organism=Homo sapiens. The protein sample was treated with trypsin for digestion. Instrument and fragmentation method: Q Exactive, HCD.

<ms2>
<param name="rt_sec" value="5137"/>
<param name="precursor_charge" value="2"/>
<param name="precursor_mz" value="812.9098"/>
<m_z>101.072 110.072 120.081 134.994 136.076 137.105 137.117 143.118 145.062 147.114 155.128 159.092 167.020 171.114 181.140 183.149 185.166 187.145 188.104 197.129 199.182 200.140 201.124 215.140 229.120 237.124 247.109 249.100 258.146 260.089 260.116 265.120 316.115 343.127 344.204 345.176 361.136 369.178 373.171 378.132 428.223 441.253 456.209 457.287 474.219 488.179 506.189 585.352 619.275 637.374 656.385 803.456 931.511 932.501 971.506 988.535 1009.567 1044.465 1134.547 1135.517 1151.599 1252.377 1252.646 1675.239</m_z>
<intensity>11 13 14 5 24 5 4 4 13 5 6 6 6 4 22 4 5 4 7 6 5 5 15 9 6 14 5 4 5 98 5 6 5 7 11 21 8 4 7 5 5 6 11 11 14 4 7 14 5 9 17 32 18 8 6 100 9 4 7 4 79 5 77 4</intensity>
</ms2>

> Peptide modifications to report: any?
Yes, it carries a heavy SILAC label on R14.

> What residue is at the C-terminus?
Arginine, symbol R.

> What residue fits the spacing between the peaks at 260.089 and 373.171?
They sit 113.082 apart, and that matches leucine or isoleucine (L/I) (residue mass 113.084).

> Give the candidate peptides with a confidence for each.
{"SGDITYGQFAQLYR(+6.02)": 0.99}

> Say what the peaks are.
[(101.07, "Q immonium"), (120.08, "F immonium"), (136.08, "Y immonium"), (145.06, "b(2)"), (181.14, "y(1)"), (187.15, "int. IT-CO"), (197.13, "int. IT-H2O"), (201.12, "int. DI-CO"), (215.14, "int. IT"), (229.12, "int. DI"), (237.12, "int. TY-CO"), (247.11, "int. TY-H2O"), (260.09, "b(3)"), (265.12, "int. TY"), (344.20, "y(2)"), (345.18, "a(4)"), (373.17, "b(4)"), (456.21, "b(5)-H2O"), (457.29, "y(3)"), (474.22, "b(5)"), (585.35, "y(4)"), (619.28, "b(6)-H2O"), (656.39, "y(5)"), (803.46, "y(6)"), (931.51, "y(7)"), (971.51, "y(8)-NH3"), (988.54, "y(8)"), (1151.60, "y(9)"), (1252.65, "y(10)")]

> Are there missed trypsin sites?
No site was missed.

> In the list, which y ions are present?
y1, y2, y3, y4, y5, y6, y7, y8, y9 and y10.